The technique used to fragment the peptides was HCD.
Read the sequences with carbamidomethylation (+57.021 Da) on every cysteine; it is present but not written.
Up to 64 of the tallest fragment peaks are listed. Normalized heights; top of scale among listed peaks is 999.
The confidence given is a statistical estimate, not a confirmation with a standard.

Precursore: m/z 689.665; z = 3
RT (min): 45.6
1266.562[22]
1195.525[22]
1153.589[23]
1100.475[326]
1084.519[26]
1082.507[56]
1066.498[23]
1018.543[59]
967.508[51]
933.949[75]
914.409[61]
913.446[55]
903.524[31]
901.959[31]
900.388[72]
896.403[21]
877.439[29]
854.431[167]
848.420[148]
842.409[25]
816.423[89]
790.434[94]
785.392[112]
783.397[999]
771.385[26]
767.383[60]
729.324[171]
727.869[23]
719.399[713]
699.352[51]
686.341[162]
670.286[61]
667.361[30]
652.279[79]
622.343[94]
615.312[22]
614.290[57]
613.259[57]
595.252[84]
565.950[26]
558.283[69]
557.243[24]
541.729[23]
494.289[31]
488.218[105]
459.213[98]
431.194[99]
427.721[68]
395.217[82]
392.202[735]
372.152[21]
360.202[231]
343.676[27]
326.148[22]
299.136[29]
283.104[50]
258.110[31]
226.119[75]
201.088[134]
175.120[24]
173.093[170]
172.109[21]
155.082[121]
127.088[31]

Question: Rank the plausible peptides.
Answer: AEGGGPGSGPFADLAPGAVHM[Oxidation]R - almost certain

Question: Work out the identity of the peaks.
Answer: int. GP-CO (127.088) | int. GP (155.082) | a2+ (173.093) | y1+ (175.120) | b2+ (201.088) | int. APG (226.119) | b3+ (258.110) | int. GPGS (299.136) | y6++ (343.676) | y7-CH4SO++ (360.202) | b5+ (372.152) | y7++ (392.202) | y3-CH4SO+ (395.217) | y8++ (427.721) | int. PFAD (431.194) | y3+ (459.213) | y4-CH4SO+ (494.289) | y4+ (558.283) | b8-H2O+ (595.252) | b8+ (613.259) | int. PFADLA (615.312) | y6-CH4SO+ (622.343) | b9-H2O+ (652.279) | y13-CH4SO++ (667.361) | b9+ (670.286) | y6+ (686.341) | y13++ (699.352) | y7-CH4SO+ (719.399) | y14++ (727.869) | y15++ (771.385) | y7+ (783.397) | y8-CH4SO+ (790.434) | y17-CH4SO++ (816.423) | y17++ (848.420) | y8+ (854.431) | b11-H2O+ (896.403) | y20-CH4SO++ (901.959) | y9-CH4SO+ (903.524) | b11+ (914.409) | y20++ (933.949) | y9+ (967.508) | y10-CH4SO+ (1018.543) | b13+ (1100.475) | y11+ (1153.589)

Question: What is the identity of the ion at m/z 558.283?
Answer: Identity of m/z 558.283: y4+ - the last 4 residues (VHMR), charge 1+.

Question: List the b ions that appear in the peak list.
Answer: b2, b3, b5, b8, b9, b11 and b13.

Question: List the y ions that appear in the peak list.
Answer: y1, y3, y4, y6, y7, y8, y9, y11, y13, y14, y15, y17 and y20.

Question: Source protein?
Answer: Ribonuclease P protein subunit p25 (RPP25, Q9BUL9), residues 18 to 39.